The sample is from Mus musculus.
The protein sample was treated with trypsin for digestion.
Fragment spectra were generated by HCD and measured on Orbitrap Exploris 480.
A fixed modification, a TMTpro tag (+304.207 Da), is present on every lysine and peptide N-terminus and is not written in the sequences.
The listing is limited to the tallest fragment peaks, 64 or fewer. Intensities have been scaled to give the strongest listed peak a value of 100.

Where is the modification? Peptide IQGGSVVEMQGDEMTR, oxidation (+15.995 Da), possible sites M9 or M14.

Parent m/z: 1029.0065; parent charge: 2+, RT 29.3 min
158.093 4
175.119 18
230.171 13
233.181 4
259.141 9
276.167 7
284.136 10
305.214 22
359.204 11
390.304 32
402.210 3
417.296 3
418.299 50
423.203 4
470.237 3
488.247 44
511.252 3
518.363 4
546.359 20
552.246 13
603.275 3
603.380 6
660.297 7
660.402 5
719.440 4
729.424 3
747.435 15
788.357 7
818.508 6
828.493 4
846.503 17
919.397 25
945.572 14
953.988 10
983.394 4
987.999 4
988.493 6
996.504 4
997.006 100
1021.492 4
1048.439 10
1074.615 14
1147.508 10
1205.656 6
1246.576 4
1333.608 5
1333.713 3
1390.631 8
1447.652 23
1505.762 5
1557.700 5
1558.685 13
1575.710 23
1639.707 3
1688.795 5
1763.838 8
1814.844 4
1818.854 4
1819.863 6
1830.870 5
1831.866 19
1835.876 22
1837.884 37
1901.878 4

The modification resides on M14; written in full, IQGGSVVEMQGDEM[+15.9949]TR. Localization to M14 is in line with y4+ at 552.246, b9+ at 1205.656 and b12+ at 1505.762; localization to M9 is not.

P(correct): 99%
Fragment matches:
mz,ion
997.006,parent-CH4SO++
418.299,b1+
488.247,y4-CH4SO+
390.304,a1+
919.397,y8-CH4SO+
1575.710,y15-CH4SO+
1447.652,y14-CH4SO+
305.214,cleaved tag
546.359,b2+
175.119,y1+
846.503,b6+
747.435,b5+
1074.615,b8+
945.572,b7+
552.246,y4+
359.204,y3-CH4SO+
1048.439,y9-CH4SO+
1147.508,y10-CH4SO+
259.141,y2-NH3+
1763.838,b14-H2O+
1390.631,y13-CH4SO+
276.167,y2+
788.357,y7-CH4SO+
660.297,y6-CH4SO+
1205.656,b9+
818.508,a6+
603.380,b3+
660.402,b4+
1505.762,b12+
1333.608,y12-CH4SO+
983.394,y8+
423.203,y3+
828.493,b6-H2O+
719.440,a5+
1246.576,y11-CH4SO+
518.363,a2+
158.093,y1-NH3+
1333.713,b10+
603.275,y5-CH4SO+
729.424,b5-H2O+
1639.707,y15+